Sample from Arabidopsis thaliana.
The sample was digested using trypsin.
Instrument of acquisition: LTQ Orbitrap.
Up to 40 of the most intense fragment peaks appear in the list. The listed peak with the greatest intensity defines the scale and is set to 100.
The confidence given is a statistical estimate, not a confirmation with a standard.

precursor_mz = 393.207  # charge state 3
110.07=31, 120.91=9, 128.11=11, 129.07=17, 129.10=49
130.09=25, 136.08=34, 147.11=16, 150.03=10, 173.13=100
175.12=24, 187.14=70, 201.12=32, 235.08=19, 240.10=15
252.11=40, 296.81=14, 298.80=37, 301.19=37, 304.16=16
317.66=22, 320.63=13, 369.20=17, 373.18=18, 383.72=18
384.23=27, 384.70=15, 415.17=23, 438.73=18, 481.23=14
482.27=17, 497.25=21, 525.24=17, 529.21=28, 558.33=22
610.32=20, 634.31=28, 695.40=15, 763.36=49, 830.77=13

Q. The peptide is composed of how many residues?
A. Residues: 10.

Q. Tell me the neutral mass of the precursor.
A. Taking the proton mass 1.00728 off the m/z and then multiplying by 3 gives 1176.599 Da.

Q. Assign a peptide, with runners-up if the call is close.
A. TVTIEHQGHR
Certainty: 99%

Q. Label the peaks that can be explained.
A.
110.07 imm H
173.13 a2
175.12 y1
201.12 b2
317.66 y5^2+
369.20 y3
373.18 y6-18^2+
438.73 y7^2+
497.25 y4
634.31 y5
763.36 y6

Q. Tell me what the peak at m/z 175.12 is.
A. The signal at m/z 175.12 is annotated y1: the last residue (R), charge 1+.